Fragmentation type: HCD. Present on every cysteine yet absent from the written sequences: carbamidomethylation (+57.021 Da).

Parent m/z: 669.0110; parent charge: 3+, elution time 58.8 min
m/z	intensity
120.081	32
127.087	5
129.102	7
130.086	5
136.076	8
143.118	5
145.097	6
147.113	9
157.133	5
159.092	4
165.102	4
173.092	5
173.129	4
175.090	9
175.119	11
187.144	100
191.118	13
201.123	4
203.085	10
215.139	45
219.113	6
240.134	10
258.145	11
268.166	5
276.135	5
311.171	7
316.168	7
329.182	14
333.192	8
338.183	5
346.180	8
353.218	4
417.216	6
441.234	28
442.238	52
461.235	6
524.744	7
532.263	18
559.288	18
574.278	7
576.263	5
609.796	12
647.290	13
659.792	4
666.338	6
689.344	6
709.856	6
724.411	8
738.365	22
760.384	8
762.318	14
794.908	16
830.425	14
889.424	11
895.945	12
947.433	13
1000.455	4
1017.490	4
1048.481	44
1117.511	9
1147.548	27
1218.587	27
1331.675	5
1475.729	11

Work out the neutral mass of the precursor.
2004.011 Da, the result of (m/z minus 1.00728) times 3.

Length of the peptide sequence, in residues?
19 residues.

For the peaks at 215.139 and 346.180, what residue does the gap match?
gap=131.041; residue=methionine (M); residue mass=131.040

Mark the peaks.
136.076 = imm. Y; 173.129 = int(SL-CO); 175.090 = int(MA-CO); 187.144 = a2; 201.123 = int(SL); 203.085 = int(MA); 215.139 = b2; 240.134 = int(LGS-H2O); 258.145 = int(LGS); 316.168 = int(LMA); 329.182 = int(ALGS); 346.180 = b3; 417.216 = b4; 524.744 = y9++; 532.263 = y4; 574.278 = y10++; 609.796 = y11++; 666.338 = y12++; 709.856 = y13++; 738.365 = y14++; 794.908 = y15++; 830.425 = y16++; 895.945 = y17++; 947.433 = y8; 1048.481 = y9; 1147.548 = y10; 1218.587 = y11; 1331.675 = y12; 1475.729 = y14

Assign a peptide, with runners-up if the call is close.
{"TLMALGSLAVTKN[Deamidated]DGHYRG": "98%"}

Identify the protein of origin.
Transgelin (TAGLN, Q01995), residues 129 to 147.

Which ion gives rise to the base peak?
m/z 187.144 corresponds to a2, i.e. the first 2 residues (TL), charge 1+, minus CO.

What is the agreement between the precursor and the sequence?
The error is +0.7 ppm, given a calculated m/z of 669.0106.